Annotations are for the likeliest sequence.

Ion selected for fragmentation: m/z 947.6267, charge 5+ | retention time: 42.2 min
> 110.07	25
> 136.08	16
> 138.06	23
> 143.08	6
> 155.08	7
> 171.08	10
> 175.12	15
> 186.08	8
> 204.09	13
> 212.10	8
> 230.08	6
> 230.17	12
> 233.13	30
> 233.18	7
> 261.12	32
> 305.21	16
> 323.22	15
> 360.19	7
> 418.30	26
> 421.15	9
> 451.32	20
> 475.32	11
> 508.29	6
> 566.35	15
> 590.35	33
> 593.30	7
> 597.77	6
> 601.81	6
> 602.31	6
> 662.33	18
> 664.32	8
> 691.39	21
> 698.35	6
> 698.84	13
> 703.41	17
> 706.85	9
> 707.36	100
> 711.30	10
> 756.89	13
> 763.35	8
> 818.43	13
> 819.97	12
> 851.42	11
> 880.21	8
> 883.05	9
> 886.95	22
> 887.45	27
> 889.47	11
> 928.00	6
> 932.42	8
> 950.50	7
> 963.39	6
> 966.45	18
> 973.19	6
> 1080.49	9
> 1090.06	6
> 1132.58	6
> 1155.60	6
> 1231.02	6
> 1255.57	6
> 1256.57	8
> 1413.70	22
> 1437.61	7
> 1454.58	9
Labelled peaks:
m/z 451.32: y1
m/z 566.35: y2
m/z 703.41: y3
m/z 818.43: y4
m/z 889.47: y5
m/z 601.81: y8^2
m/z 1413.70: y10
m/z 707.36: y10^2
m/z 756.89: y11^2
m/z 886.95: y13^2
m/z 418.30: b1
m/z 475.32: b2
m/z 590.35: b3
m/z 691.39: b4
m/z 851.42: b5
m/z 966.45: b6
m/z 1080.49: b7
m/z 698.35: y10-H2O^2
m/z 698.84: y10-NH3^2
m/z 212.10: PN internal
m/z 230.08: DN internal
m/z 233.13: PY-CO internal
m/z 261.12: PY internal
m/z 360.19: PYV internal
m/z 421.15: C[Carbamidomethyl]PY internal
m/z 110.07: H immonium
m/z 136.08: Y immonium
m/z 305.21: intact tag
m/z 602.31: y8^2 iso1
m/z 887.45: y13^2 iso1
Top hit: [TMTpro]-IGDTC[Carbamidomethyl]DNNQDIDEDGHQNNLDNC[Carbamidomethyl]PYVPNANQADHDK[TMTpro] (good)
PTMs: a TMTpro tag on the N-terminus, carbamidomethylation on C5, carbamidomethylation on C23 and a TMTpro tag on K36; Calculated monoisotopic mass: 4733.0876 Da; Error: +2.0 ppm; Cleavages seen: 16 of 35; Protein match: Thrombospondin-1 (THBS1, P07996); Position in protein: 852-887; Order taken from the database: N8-C23, P24-Y25, P27-N28, A29-Q31

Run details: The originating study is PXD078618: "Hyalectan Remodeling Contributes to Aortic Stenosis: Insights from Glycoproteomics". Origin (species): Homo sapiens. Recorded for this sample: material: aortic valve leaflet; extract: guanidine HCl extract, glycopeptide enriched (HILIC-Z); multiplexed groups: control valve, noncalcified and calcified regions of diseased valve, pooled reference. Enzyme: trypsin. The measurements used Orbitrap Ascend as the mass spectrometer and HCD for fragmentation.